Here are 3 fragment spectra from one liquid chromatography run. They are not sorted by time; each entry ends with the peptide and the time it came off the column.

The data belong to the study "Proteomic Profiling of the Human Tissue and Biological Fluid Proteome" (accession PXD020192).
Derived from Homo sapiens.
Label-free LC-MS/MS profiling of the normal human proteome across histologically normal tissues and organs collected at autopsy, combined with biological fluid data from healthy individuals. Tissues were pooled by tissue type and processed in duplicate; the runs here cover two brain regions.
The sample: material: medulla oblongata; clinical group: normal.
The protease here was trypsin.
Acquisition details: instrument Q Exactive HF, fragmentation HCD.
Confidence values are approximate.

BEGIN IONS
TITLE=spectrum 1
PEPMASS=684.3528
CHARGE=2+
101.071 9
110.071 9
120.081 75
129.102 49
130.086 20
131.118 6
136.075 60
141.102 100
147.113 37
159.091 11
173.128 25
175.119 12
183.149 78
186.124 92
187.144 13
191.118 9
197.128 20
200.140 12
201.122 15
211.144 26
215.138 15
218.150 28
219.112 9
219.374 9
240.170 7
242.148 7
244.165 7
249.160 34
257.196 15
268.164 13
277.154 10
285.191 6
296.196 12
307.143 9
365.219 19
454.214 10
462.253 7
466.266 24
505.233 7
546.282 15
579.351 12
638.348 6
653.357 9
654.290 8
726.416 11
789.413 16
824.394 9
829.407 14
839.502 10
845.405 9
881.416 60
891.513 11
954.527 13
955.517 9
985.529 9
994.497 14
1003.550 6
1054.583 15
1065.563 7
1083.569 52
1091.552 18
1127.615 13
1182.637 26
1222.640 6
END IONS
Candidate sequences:
  YLPIGGLAEFC[+57.0215]K (confidence 0.99)
Peaks accounted for: 120.081 F immonium; 129.102 y1-18; 130.086 y1-17; 136.075 Y immonium; 147.113 y1; 242.148 GLA internal; 249.160 a2; 268.164 PIG internal; 277.154 b2; 307.143 y2; 454.214 y3; 546.282 y10^2+; 654.290 y5; 824.394 y7; 881.416 y8; 994.497 y9; 1091.552 y10
Recorded at 73.5 min

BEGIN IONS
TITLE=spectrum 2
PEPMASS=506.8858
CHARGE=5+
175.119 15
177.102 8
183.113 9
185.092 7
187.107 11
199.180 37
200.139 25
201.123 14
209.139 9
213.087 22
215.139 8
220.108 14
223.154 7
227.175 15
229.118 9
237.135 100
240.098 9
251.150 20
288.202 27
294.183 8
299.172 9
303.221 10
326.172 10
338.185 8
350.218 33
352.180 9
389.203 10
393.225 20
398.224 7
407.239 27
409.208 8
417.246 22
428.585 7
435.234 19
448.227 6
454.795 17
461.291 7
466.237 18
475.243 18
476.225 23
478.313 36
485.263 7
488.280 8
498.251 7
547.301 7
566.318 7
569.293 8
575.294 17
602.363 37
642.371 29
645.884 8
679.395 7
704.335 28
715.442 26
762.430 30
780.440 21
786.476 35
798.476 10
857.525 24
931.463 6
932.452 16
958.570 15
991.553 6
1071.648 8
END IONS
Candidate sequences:
  QQVHVELDVAKPDLTAALK[+57.0215]EIR (confidence 0.90)
Peaks accounted for: 175.119 y1; 240.098 b2-17; 288.202 y2; 326.172 PDL internal; 338.185 b3-18; 352.180 b6-18^2+; 409.208 b7-17^2+; 417.246 y3; 428.585 y11^3+; 466.237 b8-18^2+; 475.243 b8^2+; 476.225 b4-17; 566.318 y15^3+; 569.293 PDLTAA internal; 575.294 b5-17; 602.363 y4; 642.371 y11^2+; 704.335 b6-17; 715.442 y5; 786.476 y6; 857.525 y7; 931.463 b8-18; 932.452 b8-17; 958.570 y8; 1071.648 y9
Recorded at 72.2 min

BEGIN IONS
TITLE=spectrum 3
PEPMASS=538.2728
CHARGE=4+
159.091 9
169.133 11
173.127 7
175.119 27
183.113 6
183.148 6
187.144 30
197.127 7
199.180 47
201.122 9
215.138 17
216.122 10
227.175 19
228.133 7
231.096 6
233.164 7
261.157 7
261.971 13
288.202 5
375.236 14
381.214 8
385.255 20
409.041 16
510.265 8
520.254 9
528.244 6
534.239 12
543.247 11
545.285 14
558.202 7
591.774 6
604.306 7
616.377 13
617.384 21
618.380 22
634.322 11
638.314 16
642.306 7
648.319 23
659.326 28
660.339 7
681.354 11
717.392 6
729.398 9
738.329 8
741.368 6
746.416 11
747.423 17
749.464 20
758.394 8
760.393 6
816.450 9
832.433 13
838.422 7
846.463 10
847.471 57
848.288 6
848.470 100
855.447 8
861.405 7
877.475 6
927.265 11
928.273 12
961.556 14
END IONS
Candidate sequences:
  AEHHC[+57.0215]LLHSPIPVNC[+57.0215]PIR (confidence 0.99)
Peaks accounted for: 175.119 y1; 288.202 y2; 385.255 y3; 534.239 b9-18^2+; 543.247 b9^2+; 545.285 y4; 591.774 b10^2+; 642.306 y5-17; 648.319 b11^2+; 659.326 y5; 741.368 y6-17; 758.394 y6; 838.422 y7-17; 855.447 y7; 861.405 b7
Recorded at 46.8 min